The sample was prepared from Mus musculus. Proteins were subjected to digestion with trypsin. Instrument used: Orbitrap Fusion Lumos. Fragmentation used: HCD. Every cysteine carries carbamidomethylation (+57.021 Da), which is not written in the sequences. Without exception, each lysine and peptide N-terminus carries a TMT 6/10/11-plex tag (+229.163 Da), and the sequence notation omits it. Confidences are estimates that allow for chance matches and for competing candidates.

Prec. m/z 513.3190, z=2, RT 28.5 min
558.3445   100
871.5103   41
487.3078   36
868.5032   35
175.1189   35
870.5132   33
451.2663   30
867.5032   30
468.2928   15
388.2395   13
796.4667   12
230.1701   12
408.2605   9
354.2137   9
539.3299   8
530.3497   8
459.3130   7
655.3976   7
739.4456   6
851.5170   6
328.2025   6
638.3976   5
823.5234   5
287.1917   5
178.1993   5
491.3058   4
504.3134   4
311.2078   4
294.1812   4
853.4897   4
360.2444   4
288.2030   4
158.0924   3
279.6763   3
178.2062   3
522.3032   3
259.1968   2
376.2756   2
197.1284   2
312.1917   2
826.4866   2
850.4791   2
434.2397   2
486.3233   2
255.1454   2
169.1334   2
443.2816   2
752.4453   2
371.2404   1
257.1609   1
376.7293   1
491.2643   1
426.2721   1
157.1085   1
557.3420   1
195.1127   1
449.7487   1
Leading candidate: GTVAPPVR (0.99)
Mods: only the fixed ones; Chemical formula: C43[13C]4H81N12[15N]O12; Theoretical neutral mass: 1024.6232 Da; Precursor error: +0.2 ppm; Bond coverage: 7 of 7; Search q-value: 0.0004; From protein: Isoaspartyl peptidase/L-asparaginase (Asrgl1, Q8C0M9); Location: 6-13; Organism: Mus musculus
Peaks accounted for:
y1-H2O 157.11
y1-NH3 158.09
PV-CO internal 169.13
y1 175.12
PP internal 195.11
PV internal 197.13
whole tag 230.17
y2-NH3 257.16
a1 259.20
b1 287.19
PPV internal 294.18
y3-NH3 354.21
a2 360.24
y3 371.24
b2 388.24
y4-NH3 451.27
a3 459.31
y4 468.29
b3 487.31
precursor-H2O 2+ 504.31
y5-NH3 522.30
a4 530.35
y5 539.33
b4 558.34
y6 638.40
b5 655.40
y7 739.45
b6 752.45
a7 823.52
b7 851.52